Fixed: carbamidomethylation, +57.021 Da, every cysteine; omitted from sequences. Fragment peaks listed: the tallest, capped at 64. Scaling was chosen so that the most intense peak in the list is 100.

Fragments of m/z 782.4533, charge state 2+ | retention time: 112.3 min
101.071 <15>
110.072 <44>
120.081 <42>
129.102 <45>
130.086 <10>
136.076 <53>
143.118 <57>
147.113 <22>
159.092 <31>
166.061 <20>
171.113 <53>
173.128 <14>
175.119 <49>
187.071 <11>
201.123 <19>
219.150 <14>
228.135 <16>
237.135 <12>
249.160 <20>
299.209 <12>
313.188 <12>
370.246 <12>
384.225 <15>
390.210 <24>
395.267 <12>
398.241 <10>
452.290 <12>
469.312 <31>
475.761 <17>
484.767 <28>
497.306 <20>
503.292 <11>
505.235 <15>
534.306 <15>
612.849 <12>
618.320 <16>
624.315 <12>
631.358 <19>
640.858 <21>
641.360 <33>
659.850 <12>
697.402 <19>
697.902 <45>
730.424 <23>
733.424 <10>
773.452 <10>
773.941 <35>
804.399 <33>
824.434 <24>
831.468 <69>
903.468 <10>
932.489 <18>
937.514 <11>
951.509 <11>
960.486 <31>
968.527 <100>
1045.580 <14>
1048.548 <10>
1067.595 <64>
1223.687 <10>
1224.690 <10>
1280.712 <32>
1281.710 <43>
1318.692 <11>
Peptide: GLLGGVVHTVQNTLR [almost certain]
Mods: none
Monoisotopic mass: 1562.8893 Da
Precursor mass error: +1.8 ppm
Explained intensity: 60%
Backbone bonds with an ion: 11 of 14
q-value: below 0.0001
From protein: Perilipin-1 (Plin1, Q8CGN5)
Species: Mus musculus
Marked peaks: 175.119 is y1 | 503.292 is y4 | 631.358 is y5 | 730.424 is y6 | 831.468 is y7 | 968.527 is y8 | 484.767 is y8^2 | 1067.595 is y9 | 534.306 is y9^2 | 1223.687 is y11 | 1280.712 is y12 | 640.858 is y12^2 | 697.402 is y13^2 | 171.113 is b2 | 398.241 is b5 | 497.306 is b6 | 951.509 is y8-NH3 | 475.761 is y8-H2O^2 | 143.118 is a2 | 370.246 is a5 | 469.312 is a6 | 773.452 is precursor-H2O^2 | 773.941 is precursor-NH3^2 | 173.128 is int. TV-CO | 201.123 is int. TV | 228.135 is int. VQ | 237.135 is int. VH | 313.188 is int. GGVV | 101.071 is immonium Q | 110.072 is immonium H | 641.360 is y12^2 iso1 | 1224.690 is y11 iso1 | 1281.710 is y12 iso1

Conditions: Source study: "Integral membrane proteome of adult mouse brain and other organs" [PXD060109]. Organism of origin: Mus musculus. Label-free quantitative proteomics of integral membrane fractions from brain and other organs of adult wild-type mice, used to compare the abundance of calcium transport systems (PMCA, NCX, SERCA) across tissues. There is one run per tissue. Sample details: genotype: wild type; material: heart; extract: integral membrane fraction (carbonate-extracted); time: adult. Cleavage enzyme: trypsin.